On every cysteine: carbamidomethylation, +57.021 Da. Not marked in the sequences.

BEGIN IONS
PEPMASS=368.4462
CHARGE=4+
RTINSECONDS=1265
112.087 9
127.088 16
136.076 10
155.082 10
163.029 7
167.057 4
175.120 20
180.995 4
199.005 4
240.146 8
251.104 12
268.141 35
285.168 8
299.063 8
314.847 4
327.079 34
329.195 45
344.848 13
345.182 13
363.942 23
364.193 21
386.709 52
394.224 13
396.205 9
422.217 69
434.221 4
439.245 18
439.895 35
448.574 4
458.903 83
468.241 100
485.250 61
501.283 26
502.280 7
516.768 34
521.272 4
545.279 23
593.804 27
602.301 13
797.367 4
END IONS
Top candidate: QRPGPYDRPGTAR
Estimated confidence: 0.99
Modifications: none
Error: +4.7 ppm
Cleavages seen: 8 of 12
Protein match: Heterogeneous nuclear ribonucleoprotein F (HNRNPF, P52597)
Precursor neutral mass: 1469.756 Da
Peak labels: 175.120 y1 +R, 501.283 y5, 329.195 y6 2+ +R, 386.709 y7 2+ +D, 468.241 y8 2+ +Y, 516.768 y9 2+ +P, 344.848 y9 3+, 545.279 y10 2+ +G, 593.804 y11 2+ +P, 396.205 y11 3+, 285.168 b2 +QR, 439.245 b4 +PG, 268.141 b2-NH3, 422.217 b4-NH3, 797.367 b7-NH3, 363.942 p-H2O 4+, 364.193 p-NH3 4+, 127.088 PG-CO internal, 155.082 PG internal, 112.087 R-NH3 immonium, 136.076 Y immonium, 345.182 y9 3+ 13C

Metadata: The sample material stems from Homo sapiens. The method of fragmentation was HCD.